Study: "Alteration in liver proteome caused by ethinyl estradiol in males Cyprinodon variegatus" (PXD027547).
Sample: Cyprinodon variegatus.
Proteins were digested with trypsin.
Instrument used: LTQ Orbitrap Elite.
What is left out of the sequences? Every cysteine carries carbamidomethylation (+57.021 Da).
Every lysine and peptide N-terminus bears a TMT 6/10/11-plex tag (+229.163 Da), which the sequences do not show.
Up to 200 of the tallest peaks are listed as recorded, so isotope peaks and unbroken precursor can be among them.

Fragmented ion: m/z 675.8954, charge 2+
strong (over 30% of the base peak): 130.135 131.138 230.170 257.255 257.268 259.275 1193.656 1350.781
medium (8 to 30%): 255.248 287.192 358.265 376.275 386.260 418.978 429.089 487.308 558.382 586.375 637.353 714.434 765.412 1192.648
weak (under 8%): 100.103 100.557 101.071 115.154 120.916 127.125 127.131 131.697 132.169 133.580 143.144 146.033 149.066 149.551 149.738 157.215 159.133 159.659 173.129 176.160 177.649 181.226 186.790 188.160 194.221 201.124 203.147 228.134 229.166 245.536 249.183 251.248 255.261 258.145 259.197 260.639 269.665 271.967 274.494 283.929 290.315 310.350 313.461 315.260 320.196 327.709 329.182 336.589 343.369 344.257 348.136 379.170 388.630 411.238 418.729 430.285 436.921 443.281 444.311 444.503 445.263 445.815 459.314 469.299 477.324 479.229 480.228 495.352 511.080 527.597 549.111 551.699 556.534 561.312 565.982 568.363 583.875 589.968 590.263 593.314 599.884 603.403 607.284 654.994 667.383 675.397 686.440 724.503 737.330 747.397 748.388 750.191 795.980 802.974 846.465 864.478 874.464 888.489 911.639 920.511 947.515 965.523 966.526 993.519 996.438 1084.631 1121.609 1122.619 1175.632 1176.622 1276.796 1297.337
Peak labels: reporter = 131.138 | intact tag = 230.170 | reporter = 130.135 | precursor = 1350.781 | b3 = 487.308 | b2 = 386.260 | a2 = 358.265 | b1 = 287.192 | y3 = 637.353 | b5 = 714.434 | y4 = 765.412 | y1 = 376.275 | b4 = 586.375 | a4 = 558.382 | y2 = 477.324 | y6 = 965.523 | b6 = 874.464 | y5 = 864.478 | a5 = 686.440 | reporter = 127.125 | a1 = 259.197 | y5-H2O = 846.465 | a3 = 459.314 | y4-NH3 = 748.388 | reporter = 127.131 | b3-H2O = 469.299 | precursor-NH3 2+ = 667.383 | y4-H2O = 747.397 | internal TVQ = 329.182 | b4-H2O = 568.363 | y6-H2O = 947.515 | immonium Q = 101.071 | y6 M+1 = 966.526
Possible peptides:
  GVTVQCTK, 0.99
Mods: only the fixed ones
Molecular formula: C52[13C]8H105N13[15N]2O17S
Calculated monoisotopic mass: 1349.7743 Da
Share of listed intensity explained: 45%
From protein: Zona pellucida sperm-binding protein 4 (A0A3Q2FKU6)
Position in protein: 184-191
Neutral mass: 1349.776 Da